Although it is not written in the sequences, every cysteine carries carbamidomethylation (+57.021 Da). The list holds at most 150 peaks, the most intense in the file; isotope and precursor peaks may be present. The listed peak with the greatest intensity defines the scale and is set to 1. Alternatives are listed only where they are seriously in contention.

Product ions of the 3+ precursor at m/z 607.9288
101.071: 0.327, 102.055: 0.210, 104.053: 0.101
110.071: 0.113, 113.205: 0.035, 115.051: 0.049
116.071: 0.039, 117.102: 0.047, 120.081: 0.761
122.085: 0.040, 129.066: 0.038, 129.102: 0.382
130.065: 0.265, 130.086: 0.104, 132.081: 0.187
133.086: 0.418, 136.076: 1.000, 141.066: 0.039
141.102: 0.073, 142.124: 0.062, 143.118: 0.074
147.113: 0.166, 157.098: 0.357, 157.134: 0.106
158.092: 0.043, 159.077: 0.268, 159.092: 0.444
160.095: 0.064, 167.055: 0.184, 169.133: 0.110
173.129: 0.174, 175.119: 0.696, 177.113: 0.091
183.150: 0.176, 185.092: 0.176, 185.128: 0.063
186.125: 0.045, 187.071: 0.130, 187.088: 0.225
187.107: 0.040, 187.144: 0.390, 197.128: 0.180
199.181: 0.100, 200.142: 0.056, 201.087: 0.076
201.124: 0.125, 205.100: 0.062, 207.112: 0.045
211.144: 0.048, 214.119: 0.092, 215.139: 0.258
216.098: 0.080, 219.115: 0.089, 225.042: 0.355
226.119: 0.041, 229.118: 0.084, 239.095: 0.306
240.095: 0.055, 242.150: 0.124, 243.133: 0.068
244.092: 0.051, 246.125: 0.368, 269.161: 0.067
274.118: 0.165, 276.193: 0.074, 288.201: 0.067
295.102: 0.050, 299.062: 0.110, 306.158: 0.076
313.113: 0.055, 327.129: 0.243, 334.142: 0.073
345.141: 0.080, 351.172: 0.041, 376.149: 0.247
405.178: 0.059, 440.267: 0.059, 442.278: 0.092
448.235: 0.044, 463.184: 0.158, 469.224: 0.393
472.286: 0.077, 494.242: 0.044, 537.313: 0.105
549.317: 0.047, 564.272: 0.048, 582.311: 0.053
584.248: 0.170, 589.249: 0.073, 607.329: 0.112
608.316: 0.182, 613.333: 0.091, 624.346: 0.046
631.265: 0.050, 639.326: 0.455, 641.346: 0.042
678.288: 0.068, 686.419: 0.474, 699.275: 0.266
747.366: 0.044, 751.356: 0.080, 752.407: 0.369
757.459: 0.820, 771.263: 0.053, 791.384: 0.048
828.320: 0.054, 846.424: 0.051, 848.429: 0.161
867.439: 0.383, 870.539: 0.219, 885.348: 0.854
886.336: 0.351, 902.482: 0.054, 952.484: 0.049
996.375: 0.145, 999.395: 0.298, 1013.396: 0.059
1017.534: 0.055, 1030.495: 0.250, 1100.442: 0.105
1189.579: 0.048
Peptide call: SWTSYALQGEDDYMR
Reliability: very strong, 99%
Mods: none
Theoretical neutral mass: 1820.7676 Da
Error: -1.6 ppm
Matched intensity: 28%
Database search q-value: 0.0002
From protein: Cysteine peptidase C (CPC) (Tb06.3D8.230, D6XHE1)
Residues: 231-245
Taxon: Trypanosoma brucei
Peak assignments: {"175.119": "y1", "306.158": "y2", "469.224": "y3", "584.248": "y4", "699.275": "y5", "828.320": "y6", "885.348": "y7", "1013.396": "y8", "274.118": "b2", "158.092": "y1-NH3", "996.375": "y8-NH3", "678.288": "b6-H2O", "791.384": "b7-H2O", "246.125": "a2", "101.071": "immonium Q", "102.055": "immonium E", "104.053": "immonium M", "136.076": "immonium Y", "159.092": "immonium W", "160.095": "immonium W 13C"}

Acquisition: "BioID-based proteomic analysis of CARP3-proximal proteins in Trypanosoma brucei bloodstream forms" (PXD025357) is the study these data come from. The sample is from Trypanosoma brucei. Recorded for this sample: material: cells; time: bloodstream form. For digestion, trypsin was used. These spectra were measured on Q Exactive. Charge deconvolution was applied to those fragments whose charge was readable.